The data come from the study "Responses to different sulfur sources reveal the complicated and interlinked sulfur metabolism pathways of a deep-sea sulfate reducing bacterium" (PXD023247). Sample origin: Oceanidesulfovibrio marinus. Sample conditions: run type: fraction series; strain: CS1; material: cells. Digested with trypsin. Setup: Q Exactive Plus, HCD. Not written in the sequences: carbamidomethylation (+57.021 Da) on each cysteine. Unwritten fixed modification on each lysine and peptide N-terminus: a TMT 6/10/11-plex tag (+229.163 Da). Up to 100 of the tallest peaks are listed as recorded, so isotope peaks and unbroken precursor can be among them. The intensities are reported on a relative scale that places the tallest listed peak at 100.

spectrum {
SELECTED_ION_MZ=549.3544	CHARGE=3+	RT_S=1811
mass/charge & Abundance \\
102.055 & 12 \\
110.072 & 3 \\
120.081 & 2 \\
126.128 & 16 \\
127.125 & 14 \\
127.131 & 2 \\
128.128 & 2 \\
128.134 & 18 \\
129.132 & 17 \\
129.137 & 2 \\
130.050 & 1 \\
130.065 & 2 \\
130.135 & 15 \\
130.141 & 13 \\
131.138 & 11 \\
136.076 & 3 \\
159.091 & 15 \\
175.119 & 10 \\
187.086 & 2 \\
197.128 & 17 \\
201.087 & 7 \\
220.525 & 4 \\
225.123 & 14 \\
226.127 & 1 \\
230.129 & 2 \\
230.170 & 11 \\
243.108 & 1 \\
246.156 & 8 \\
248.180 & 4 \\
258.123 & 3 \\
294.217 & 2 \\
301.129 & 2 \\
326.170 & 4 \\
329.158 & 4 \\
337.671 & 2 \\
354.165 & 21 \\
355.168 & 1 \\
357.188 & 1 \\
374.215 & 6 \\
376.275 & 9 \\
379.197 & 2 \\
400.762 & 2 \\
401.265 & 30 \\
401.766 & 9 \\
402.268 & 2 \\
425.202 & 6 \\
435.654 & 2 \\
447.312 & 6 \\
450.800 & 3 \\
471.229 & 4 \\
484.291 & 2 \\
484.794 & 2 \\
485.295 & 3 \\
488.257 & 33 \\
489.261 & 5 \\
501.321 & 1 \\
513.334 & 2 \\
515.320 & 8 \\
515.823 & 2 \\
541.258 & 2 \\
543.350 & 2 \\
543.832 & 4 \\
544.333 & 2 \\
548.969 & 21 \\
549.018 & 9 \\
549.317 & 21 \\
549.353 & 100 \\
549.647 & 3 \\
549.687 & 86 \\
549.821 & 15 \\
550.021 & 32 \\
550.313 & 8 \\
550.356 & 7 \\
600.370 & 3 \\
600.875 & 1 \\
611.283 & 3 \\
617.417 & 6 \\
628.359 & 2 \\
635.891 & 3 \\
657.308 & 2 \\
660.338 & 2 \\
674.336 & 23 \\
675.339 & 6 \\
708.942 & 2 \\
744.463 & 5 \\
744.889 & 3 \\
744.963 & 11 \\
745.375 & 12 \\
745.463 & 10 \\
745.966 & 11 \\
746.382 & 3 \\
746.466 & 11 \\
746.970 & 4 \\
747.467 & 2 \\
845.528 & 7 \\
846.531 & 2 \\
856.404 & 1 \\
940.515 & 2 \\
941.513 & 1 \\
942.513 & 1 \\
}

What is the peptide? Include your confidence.
KVDVEGLAK (confidence 99%)

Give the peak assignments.
y1+	376.275
y2+	447.312
y4+	617.417
y6+	845.528
b1++	294.217
b3++	401.265
b4++	450.800
b5++	515.320
b6++	543.832
b7++	600.370
b8++	635.891
p-H2O+++	543.350
p+++	549.353
imm(E)	102.055
tag ion	230.170
tag reporter	126.128
tag reporter	127.125
tag reporter	127.131
tag reporter	128.128
tag reporter	128.134
tag reporter	129.132
tag reporter	129.137
tag reporter	130.135
tag reporter	130.141
tag reporter	131.138
b3++ 13C	401.766
b3++ 13C2	402.268
b5++ 13C	515.823
b6++ 13C	544.333
p+++ 13C	549.687
p+++ 13C2	550.021
p+++ 13C3	550.356
b7++ 13C	600.875
y6+ 13C	846.531

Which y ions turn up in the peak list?
y1, y2, y4 and y6.

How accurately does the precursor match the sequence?
The calculated m/z equals 549.3534; accordingly, the error equals +1.9 ppm.

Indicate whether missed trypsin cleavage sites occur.
1, C-terminal to K1.